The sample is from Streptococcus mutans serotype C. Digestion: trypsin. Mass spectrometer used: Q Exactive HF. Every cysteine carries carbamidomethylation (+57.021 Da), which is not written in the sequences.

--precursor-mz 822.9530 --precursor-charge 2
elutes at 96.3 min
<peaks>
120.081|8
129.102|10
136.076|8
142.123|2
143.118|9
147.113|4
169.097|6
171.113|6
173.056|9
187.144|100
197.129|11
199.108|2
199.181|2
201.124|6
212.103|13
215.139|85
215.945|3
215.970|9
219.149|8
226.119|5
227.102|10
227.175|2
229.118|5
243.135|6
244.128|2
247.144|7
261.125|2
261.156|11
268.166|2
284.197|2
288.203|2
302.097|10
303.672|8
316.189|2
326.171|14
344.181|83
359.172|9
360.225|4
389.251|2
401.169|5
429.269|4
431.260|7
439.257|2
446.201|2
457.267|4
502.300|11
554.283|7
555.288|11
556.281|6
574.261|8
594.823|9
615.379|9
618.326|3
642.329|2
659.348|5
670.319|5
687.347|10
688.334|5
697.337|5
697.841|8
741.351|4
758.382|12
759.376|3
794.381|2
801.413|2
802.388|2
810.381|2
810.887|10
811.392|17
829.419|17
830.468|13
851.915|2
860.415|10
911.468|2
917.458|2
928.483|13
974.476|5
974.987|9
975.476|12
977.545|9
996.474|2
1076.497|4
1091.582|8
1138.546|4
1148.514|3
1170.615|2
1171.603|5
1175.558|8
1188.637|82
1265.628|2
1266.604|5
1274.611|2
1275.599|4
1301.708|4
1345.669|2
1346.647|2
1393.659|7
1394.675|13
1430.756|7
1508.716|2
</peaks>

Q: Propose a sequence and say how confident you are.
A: TIEIPNFSQLAAVNK (confident, 99%)

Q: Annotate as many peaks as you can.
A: 120.081 [imm(F)], 129.102 [y1-H2O], 143.118 [int. AV-CO], 147.113 [y1], 171.113 [int. AV], 187.144 [a2], 197.129 [b2-H2O], 212.103 [int. PN], 215.139 [b2], 243.135 [int. IE], 244.128 [y2-NH3], 261.156 [y2], 316.189 [a3], 326.171 [b3-H2O], 344.181 [b3], 359.172 [int. PNF], 360.225 [y3], 429.269 [a4], 431.260 [y4], 439.257 [b4-H2O], 446.201 [int. PNFS], 457.267 [b4], 502.300 [y5], 574.261 [int. PNFSQ], 594.823 [y11²⁺], 615.379 [y6], 687.347 [int. PNFSQL], 830.468 [y8], 977.545 [y9], 1091.582 [y10], 1170.615 [y11-H2O], 1171.603 [y11-NH3], 1188.637 [y11], 1301.708 [y12], 1430.756 [y13]

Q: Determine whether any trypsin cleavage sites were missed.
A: No, none.

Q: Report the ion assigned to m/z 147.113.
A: The signal at m/z 147.113 is annotated y1: the last residue (K), charge 1+.

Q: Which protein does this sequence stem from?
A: Aminopeptidase (IGS65_002615, A0AAX1K4D9), residues 494 to 508.